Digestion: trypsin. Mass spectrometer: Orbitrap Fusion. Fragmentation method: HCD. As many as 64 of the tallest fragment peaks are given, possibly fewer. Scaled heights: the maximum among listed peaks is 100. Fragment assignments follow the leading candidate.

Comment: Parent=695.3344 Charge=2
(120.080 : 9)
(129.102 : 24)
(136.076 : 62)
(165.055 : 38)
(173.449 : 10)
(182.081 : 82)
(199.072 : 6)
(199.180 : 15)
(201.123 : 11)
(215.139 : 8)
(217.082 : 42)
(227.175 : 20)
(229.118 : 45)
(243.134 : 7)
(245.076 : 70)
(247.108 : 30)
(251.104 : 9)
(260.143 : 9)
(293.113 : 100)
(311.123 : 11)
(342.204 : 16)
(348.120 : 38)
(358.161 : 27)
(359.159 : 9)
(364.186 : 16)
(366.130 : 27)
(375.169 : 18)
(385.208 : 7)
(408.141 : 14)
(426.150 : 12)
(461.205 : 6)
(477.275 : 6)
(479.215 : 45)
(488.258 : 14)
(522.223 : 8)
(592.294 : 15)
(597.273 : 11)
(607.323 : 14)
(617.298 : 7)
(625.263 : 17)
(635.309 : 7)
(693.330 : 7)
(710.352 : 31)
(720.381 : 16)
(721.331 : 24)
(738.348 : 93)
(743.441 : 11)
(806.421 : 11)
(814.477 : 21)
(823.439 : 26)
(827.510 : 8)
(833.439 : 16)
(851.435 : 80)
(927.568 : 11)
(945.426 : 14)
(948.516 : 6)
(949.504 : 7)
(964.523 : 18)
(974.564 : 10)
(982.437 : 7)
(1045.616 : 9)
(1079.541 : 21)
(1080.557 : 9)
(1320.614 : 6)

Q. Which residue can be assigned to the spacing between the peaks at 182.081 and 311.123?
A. Taking the difference yields 129.042, in agreement with glutamate (E), residue mass 129.043.

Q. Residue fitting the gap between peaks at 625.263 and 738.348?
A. Observed 113.085, residue mass 113.084, matched to leucine or isoleucine (L/I).

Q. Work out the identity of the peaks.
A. 182.081 = y1, 311.123 = y2, 426.150 = y3, 260.143 = b2, 375.169 = b3, 625.263 = b5, 738.348 = b6, 851.435 = b7, 964.523 = b8, 1079.541 = b9, 293.113 = y2-H2O, 408.141 = y3-H2O, 721.331 = b6-NH3, 597.273 = a5, 710.352 = a6, 823.439 = a7, 199.180 = int LI-CO, 201.123 = int LD-CO, 217.082 = int DE-CO, 227.175 = int LI, 229.118 = int LD, 245.076 = int DE, 251.104 = int SY, 342.204 = int ILD, 348.120 = int DSY-H2O, 358.161 = int LDE, 364.186 = int SYL, 366.130 = int DSY, 479.215 = int DSYL, 136.076 = immonium Y

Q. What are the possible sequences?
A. MKDSYLILDEY
Certainty: 99%

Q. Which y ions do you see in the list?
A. y1, y2 and y3.

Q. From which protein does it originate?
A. S-adenosylmethionine-dependent nucleotide dehydratase RSAD2 (RSAD2, Q8WXG1), residues 297 to 307.

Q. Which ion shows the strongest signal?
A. Peak m/z 293.113 -> y2-H2O: the last 2 residues (EY), charge 1+ after loss of water.